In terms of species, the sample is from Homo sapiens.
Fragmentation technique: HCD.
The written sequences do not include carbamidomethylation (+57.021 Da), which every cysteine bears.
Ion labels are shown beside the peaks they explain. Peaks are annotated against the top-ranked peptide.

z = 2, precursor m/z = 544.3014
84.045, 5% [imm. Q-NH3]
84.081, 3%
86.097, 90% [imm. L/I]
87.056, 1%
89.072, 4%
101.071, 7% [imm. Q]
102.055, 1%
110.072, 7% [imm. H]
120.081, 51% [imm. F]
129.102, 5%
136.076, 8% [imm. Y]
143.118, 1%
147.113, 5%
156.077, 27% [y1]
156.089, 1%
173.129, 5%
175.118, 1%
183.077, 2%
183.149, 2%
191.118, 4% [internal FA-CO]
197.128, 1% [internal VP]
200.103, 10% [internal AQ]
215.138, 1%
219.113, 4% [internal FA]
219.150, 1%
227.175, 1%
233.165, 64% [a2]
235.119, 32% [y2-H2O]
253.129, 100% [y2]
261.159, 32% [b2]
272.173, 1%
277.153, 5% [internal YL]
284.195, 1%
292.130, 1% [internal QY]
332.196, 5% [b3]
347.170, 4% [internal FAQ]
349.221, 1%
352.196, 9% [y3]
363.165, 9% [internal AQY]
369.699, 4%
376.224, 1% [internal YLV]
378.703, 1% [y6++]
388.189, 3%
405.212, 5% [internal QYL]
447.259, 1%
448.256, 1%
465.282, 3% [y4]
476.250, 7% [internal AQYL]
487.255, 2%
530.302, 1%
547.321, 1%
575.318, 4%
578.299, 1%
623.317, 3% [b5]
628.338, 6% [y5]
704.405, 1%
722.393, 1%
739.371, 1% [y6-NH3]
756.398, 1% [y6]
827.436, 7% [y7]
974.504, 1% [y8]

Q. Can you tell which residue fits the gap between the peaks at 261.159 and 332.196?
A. The residue mass of alanine (A) is 71.037, which matches the gap of 71.037.

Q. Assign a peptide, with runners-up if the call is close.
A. IFAQYLVPH, 99%

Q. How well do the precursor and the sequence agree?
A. Referenced to the computed m/z of 544.3004, the error is +1.9 ppm.

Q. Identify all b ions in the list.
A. b2, b3 and b5.

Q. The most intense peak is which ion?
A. The ion y2 gives the peak at m/z 253.129; it corresponds to the last 2 residues (PH), charge 1+.

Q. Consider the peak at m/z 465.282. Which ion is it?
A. m/z 465.282 is identified as y4, representing the last 4 residues (LVPH), charge 1+.